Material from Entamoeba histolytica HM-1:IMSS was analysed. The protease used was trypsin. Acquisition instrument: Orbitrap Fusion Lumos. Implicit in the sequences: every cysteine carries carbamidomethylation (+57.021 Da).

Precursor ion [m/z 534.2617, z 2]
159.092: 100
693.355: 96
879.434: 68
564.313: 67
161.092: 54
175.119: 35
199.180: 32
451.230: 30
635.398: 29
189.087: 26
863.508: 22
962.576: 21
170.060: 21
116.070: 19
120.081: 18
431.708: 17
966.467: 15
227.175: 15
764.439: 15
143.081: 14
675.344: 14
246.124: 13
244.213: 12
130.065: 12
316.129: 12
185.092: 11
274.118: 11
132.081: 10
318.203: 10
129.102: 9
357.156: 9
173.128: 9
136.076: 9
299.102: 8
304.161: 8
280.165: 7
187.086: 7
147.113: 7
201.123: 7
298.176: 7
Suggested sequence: TSWELFER (99%)
Mods: none
Mass error: +0.5 ppm
Intensity explained: 65%
Cleavages seen: 7 of 7
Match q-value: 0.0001
Protein's organism: Entamoeba histolytica
Ion assignments: imm(F) 120.081, imm(W) 159.092, a2 161.092, y1 175.119, b2 189.087, internal SW-CO 246.124, internal SW 274.118, y2 304.161, internal WE 316.129, b3-H2O 357.156, y6-NH3^2 431.708, y3 451.230, y4 564.313, y5-H2O 675.344, y5 693.355, y6 879.434, y7 966.467
Probable co-eluting peptide: LLNPSIVVEPHIIR/3 at m/z 533.99, with b2 227.175, y5 635.398, y6 764.439, y7 863.508, y8 962.576